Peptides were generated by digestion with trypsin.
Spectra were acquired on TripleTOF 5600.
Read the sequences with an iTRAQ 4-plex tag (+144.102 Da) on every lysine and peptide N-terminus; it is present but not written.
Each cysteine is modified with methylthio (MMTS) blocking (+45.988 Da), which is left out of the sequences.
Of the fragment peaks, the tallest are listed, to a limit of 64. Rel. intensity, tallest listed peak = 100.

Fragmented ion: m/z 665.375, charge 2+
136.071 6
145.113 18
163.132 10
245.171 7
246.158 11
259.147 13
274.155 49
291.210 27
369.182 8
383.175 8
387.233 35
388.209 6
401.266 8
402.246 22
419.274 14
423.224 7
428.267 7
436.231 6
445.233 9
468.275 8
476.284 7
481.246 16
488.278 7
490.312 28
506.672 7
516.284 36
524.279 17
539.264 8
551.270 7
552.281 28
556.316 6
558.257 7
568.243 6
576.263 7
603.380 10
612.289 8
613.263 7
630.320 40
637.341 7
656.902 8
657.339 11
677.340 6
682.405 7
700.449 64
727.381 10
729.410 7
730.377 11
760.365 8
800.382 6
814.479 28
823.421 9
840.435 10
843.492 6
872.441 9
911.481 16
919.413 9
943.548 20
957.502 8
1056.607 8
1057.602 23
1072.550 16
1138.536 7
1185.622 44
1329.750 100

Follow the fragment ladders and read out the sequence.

The precursor is at m/z 665.375, its charge is 2+, and its neutral mass is 1328.735 Da.

y ladder, read from the C-terminal end, beginning with water plus a proton (19.018):
y1 291.210: +272.192 = K(+144.10)
y2 419.274: +128.064 = Q
y3 490.312: +71.038 = A
y5 700.449: +210.137 = a gap (could be L/I + P, in either order)
y6 814.479: +114.030 = N
y8 1056.607: +242.128 = a gap (could be E + L/I, in either order)
From the last y ion to the intact peptide (MH+): 273.14 = E with the terminal +144.10

b ladder, starting at 1.007 for a proton, read from the N-terminus:
b1 274.155: +273.148 = E with the terminal +144.10
b2 387.233: +113.078 = L/I
b3 516.284: +129.051 = E
b4 630.320: +114.036 = N
b5 727.381: +97.061 = P

Between the cleavages of b 727.381 and y 490.312, by the precursor mass: 113.06 = L/I

Peptide matched to the spectrum: EIENPLAQK, computed mass 1328.754 Da. These steps cannot tell L from I.

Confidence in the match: 0.99
Explained peaks:
ion	m/z
a1	246.158
b1	274.155
y1	291.210
b2	387.233
y2-H2O	401.266
y2-NH3	402.246
y2	419.274
a3	488.278
y3	490.312
b3	516.284
b4	630.320
y5	700.449
b5	727.381
y6	814.479
b6-NH3	823.421
b7	911.481
y7	943.548
y8	1056.607